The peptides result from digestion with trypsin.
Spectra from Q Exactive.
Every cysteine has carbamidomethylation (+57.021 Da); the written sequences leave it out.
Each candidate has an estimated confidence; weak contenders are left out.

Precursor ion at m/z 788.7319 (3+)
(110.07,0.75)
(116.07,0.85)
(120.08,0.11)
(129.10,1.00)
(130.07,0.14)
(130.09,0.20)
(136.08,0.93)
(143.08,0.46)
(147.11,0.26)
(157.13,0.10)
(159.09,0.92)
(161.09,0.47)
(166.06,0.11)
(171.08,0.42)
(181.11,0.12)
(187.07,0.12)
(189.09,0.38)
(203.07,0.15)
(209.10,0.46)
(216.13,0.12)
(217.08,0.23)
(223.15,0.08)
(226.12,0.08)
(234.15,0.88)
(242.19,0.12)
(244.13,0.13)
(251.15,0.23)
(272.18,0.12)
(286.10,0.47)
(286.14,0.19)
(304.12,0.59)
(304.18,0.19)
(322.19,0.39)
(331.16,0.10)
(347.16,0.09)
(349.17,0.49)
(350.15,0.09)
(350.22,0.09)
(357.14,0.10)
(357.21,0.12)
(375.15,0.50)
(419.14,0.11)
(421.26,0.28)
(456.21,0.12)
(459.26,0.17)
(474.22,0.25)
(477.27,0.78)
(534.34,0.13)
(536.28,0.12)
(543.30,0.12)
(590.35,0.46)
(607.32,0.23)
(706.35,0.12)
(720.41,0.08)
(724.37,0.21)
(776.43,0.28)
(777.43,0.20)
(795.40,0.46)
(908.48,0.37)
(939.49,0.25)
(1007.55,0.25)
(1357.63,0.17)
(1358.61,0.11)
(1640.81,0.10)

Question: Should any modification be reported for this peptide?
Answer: Modifications to report: none.

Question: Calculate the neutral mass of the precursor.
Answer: 2363.174 Da; that is (m/z − 1.00728) times 3.

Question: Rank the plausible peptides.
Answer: STDAVIHALVSDTDYWIKDSK, 99%

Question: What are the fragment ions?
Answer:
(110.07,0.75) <unassigned>
(116.07,0.85) <unassigned>
(120.08,0.11) <unassigned>
(129.10,1.00) <y1-H2O>
(130.07,0.14) <unassigned>
(130.09,0.20) <y1-NH3>
(136.08,0.93) <immonium Y>
(143.08,0.46) <unassigned>
(147.11,0.26) <y1>
(157.13,0.10) <unassigned>
(159.09,0.92) <immonium W>
(161.09,0.47) <a2>
(166.06,0.11) <unassigned>
(171.08,0.42) <b2-H2O>
(181.11,0.12) <int HA-CO>
(187.07,0.12) <int DA>
(189.09,0.38) <b2>
(203.07,0.15) <int SD>
(209.10,0.46) <int HA>
(216.13,0.12) <y2-H2O>
(217.08,0.23) <int TD>
(223.15,0.08) <int IH-CO>
(226.12,0.08) <unassigned>
(234.15,0.88) <y2>
(242.19,0.12) <int IK>
(244.13,0.13) <int KD>
(251.15,0.23) <int IH>
(272.18,0.12) <unassigned>
(286.10,0.47) <b3-H2O>
(286.14,0.19) <int DAV>
(304.12,0.59) <b3>
(304.18,0.19) <unassigned>
(322.19,0.39) <int IHA>
(331.16,0.10) <y3-H2O>
(347.16,0.09) <a4>
(349.17,0.49) <y3>
(350.15,0.09) <int YW>
(350.22,0.09) <int VIH>
(357.14,0.10) <b4-H2O>
(357.21,0.12) <int IKD>
(375.15,0.50) <b4>
(419.14,0.11) <int SDTD>
(421.26,0.28) <int AVIH>
(456.21,0.12) <b5-H2O>
(459.26,0.17) <y4-H2O>
(474.22,0.25) <b5>
(477.27,0.78) <y4>
(534.34,0.13) <unassigned>
(536.28,0.12) <unassigned>
(543.30,0.12) <int WIKD>
(590.35,0.46) <y5>
(607.32,0.23) <unassigned>
(706.35,0.12) <b7-H2O>
(720.41,0.08) <unassigned>
(724.37,0.21) <b7>
(776.43,0.28) <y6>
(777.43,0.20) <unassigned>
(795.40,0.46) <b8>
(908.48,0.37) <b9>
(939.49,0.25) <y7>
(1007.55,0.25) <b10>
(1357.63,0.17) <y11>
(1358.61,0.11) <unassigned>
(1640.81,0.10) <y14>

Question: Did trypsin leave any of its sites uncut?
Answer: Cleavage was missed after K18, for a total of 1.

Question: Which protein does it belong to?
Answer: Ferritin/DPS domain-containing protein (HMPREF9195_00594, A0AA87NTL7, Treponema medium), residues 89 to 109.

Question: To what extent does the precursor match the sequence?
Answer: Using the theoretical m/z of 788.7288, one obtains an error of +4.0 ppm.